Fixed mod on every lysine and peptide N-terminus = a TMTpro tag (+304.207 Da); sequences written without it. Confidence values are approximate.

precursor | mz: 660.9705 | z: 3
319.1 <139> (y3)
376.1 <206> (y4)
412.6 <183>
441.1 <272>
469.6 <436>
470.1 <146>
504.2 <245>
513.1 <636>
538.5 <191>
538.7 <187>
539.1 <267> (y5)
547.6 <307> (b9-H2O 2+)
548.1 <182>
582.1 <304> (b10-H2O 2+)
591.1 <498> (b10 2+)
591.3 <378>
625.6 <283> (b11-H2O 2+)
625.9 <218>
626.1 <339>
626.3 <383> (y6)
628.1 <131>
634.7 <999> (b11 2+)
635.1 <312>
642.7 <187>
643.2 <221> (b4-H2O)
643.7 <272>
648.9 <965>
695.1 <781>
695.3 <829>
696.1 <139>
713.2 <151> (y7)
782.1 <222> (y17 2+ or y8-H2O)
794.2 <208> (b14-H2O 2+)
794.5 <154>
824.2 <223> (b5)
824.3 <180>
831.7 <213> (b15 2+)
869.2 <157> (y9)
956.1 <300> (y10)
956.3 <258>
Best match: NQGGYGGSSS(-18.01)SSSYGSGR
Confidence: 30%
Runners-up: NQGGYGGSSSS(-18.01)SSYGSGR 20%; NQGGYGGSSSSS(-18.01)SYGSGR 15%; NQGGYGGSS(-18.01)SSSSYGSGR 10%
Localization is not certain.

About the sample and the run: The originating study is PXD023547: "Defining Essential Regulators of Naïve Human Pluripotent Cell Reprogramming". The analysed material came from Homo sapiens. Sample conditions: material: pluripotent stem cell chromatin; extract: anti-PCGF3+5 chromatin immunoprecipitation (RIME). Enzymatic digestion was performed using trypsin. The fragmentation method was CID, and the measurements were made on Orbitrap Fusion Lumos. Fragment m/z values are accurate only to about 0.5.